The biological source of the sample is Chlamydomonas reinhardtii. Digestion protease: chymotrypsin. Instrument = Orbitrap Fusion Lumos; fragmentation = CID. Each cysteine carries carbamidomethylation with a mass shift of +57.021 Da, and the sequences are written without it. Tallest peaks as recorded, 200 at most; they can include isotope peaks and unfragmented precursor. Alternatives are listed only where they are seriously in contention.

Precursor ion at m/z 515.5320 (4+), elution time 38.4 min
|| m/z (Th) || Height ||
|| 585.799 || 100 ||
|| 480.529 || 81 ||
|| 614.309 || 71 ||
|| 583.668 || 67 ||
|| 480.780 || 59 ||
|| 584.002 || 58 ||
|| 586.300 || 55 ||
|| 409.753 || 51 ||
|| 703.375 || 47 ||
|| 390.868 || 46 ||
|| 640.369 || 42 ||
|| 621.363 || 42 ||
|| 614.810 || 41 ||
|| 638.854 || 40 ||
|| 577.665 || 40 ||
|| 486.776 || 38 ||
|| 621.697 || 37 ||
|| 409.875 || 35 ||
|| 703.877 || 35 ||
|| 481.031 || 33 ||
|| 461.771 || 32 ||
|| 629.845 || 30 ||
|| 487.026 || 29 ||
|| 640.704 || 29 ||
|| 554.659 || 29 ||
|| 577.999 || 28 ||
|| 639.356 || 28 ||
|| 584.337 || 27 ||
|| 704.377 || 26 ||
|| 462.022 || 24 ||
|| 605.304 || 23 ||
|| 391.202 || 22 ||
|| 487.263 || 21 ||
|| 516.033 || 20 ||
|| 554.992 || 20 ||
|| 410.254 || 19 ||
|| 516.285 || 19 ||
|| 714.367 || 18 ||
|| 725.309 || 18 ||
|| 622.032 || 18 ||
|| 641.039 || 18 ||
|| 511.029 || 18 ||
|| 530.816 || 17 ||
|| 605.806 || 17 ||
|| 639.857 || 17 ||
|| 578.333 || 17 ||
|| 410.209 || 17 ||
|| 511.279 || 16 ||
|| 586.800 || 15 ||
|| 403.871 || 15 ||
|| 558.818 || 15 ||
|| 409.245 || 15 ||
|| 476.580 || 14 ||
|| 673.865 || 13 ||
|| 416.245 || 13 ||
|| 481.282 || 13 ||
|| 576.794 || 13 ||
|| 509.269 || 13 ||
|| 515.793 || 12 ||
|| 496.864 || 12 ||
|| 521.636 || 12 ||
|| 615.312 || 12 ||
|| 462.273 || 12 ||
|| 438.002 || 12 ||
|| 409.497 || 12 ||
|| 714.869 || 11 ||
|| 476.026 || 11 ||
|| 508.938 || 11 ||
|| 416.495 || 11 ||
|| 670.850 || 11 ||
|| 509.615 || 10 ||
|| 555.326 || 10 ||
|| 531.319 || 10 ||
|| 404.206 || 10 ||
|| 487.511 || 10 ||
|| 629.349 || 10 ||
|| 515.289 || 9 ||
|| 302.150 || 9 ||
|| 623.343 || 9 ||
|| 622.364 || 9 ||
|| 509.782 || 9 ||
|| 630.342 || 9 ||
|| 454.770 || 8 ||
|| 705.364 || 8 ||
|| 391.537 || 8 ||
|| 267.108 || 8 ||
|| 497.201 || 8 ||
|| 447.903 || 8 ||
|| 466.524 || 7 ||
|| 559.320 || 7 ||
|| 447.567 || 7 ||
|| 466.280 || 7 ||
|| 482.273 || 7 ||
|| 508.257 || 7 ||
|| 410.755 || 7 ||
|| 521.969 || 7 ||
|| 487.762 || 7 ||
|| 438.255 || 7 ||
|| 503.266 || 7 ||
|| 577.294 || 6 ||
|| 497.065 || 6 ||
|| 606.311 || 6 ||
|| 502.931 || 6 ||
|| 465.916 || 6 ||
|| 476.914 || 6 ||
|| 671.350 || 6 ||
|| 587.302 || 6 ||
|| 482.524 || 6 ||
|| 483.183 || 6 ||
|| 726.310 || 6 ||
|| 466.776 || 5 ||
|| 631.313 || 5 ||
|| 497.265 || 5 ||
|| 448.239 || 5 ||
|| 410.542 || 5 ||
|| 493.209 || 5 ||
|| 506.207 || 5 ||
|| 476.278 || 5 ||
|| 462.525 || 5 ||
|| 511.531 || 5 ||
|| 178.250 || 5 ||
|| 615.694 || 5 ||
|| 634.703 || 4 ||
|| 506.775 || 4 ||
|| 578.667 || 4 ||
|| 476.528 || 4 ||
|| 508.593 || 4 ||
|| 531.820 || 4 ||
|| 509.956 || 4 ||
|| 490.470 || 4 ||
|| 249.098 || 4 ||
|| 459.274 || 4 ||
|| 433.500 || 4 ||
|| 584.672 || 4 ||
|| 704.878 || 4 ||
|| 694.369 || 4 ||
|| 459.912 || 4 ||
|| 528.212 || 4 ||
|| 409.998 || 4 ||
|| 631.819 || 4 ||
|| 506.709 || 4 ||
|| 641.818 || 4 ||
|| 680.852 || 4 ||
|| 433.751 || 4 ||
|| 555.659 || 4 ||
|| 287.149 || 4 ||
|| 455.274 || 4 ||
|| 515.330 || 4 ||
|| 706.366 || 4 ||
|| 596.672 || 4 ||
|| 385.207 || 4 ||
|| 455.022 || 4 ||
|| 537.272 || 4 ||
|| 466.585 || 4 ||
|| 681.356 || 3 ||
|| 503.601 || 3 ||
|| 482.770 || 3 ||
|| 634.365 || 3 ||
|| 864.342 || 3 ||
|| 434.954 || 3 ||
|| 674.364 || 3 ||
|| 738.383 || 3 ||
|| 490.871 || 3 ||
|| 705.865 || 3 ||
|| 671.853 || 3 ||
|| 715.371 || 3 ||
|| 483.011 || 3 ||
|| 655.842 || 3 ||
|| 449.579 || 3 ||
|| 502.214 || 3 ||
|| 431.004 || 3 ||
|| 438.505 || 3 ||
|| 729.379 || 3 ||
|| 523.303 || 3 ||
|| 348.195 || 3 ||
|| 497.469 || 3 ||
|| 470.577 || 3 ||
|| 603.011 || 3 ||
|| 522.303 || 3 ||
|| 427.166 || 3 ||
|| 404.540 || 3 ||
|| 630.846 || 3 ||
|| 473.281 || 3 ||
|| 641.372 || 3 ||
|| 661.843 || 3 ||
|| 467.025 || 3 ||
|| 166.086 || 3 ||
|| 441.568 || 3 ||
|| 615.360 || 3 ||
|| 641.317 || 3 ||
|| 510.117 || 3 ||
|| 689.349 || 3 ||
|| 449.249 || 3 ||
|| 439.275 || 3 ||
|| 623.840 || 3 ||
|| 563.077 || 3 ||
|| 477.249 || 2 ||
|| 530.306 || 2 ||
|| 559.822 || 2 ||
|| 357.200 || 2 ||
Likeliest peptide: DARLKETEAQRTGIMARL (90%)
Modifications: none
Formula: C85H151N29O28S
Mass error: -0.7 ppm
Intensity explained: 7%
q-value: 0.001
Measured neutral mass: 2058.099 Da
Order not shown by the fragments: A2-K5, R11-L18
Fragment annotation: 459.27 y8²⁺, 523.30 y9²⁺, 558.82 y10²⁺, 623.34 y11²⁺, 673.87 y12²⁺, 449.58 y12³⁺, 738.38 y13²⁺, 486.78 y17⁴⁺, 357.20 b6²⁺, 729.38 y13-H2O²⁺, 348.20 b6-H2O²⁺, 511.03 precursor-H2O⁴⁺, 511.28 precursor-NH3⁴⁺, 487.03 y17⁴⁺ iso1, 511.53 precursor-NH3⁴⁺ iso1, 559.32 y10²⁺ iso1, 559.82 y10²⁺ iso2, 623.84 y11²⁺ iso1, 674.36 y12²⁺ iso1